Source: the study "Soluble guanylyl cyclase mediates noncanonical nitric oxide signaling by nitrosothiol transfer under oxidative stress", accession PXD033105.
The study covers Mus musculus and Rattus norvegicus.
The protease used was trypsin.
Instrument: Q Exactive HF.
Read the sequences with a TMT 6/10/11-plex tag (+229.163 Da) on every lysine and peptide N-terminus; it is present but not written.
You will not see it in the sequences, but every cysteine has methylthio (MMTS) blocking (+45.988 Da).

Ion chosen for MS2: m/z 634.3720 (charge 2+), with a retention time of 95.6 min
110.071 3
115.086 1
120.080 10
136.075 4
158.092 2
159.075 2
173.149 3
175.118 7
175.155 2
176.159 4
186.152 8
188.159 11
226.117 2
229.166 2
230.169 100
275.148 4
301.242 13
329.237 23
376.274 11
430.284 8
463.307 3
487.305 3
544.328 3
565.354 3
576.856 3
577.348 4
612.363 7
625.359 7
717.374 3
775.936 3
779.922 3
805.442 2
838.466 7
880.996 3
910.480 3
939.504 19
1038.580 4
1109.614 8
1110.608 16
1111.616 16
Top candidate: VTGGFNSK
Conf.: very strong, 99%
Mods: only the fixed ones; Elemental formula: C51[13C]8H96N12[15N]2O16; Error: -3.4 ppm; Bond coverage: 7 of 7; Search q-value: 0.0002; Order taken from the database: none
Assignments:
230.169 tag ion
329.237 b1+
939.504 y7+
301.242 a1+
376.274 y1+
120.080 imm(F)
430.284 b2+
838.466 y6+
577.348 y3+
463.307 y2+
487.305 b3+
544.328 b4+
805.442 b6+